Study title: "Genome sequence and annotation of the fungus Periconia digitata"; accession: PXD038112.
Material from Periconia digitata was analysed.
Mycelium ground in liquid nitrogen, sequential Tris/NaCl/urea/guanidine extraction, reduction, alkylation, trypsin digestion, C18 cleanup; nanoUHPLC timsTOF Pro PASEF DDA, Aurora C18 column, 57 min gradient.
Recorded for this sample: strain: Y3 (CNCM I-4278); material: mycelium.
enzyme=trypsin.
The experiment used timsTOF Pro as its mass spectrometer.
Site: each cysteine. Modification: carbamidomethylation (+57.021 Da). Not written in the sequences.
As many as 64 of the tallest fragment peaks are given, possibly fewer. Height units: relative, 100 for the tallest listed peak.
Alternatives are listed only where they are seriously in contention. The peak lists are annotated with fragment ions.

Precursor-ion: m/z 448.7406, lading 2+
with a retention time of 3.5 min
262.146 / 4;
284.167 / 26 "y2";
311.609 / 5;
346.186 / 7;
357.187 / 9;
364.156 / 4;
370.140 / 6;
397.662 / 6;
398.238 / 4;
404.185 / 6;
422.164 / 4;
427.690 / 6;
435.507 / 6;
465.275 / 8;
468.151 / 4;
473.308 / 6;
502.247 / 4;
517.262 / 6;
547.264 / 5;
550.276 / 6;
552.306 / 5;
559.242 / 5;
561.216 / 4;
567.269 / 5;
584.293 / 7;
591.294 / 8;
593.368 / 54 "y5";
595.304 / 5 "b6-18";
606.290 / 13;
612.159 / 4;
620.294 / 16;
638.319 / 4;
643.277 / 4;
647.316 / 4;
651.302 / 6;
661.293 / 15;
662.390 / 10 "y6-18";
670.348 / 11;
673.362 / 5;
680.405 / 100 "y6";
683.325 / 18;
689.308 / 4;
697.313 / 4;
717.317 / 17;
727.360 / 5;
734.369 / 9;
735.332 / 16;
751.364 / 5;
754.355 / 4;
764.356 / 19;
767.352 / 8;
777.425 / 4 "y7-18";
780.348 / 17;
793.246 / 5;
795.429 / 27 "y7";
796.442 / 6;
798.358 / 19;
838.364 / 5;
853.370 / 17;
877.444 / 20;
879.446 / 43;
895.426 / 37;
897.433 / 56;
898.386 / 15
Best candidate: TDSPLVHK
Probability correct: 95%
PTMs: none; Calculated mass: 895.4763 Da; Error: -10.8 ppm; Intensity explained: 28%; Bonds covered: 4 of 7; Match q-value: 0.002; Protein match: NADH-ubiquinone oxidoreductase 78 kDa subunit, mitochondrial (PDIGIT_LOCUS3980, A0A9W4XGM6); Position in protein: 107-114; Species: Periconia digitata; Observed mass: 895.467 Da; Order not fixed by the main ion series: P4-V6, H7-K8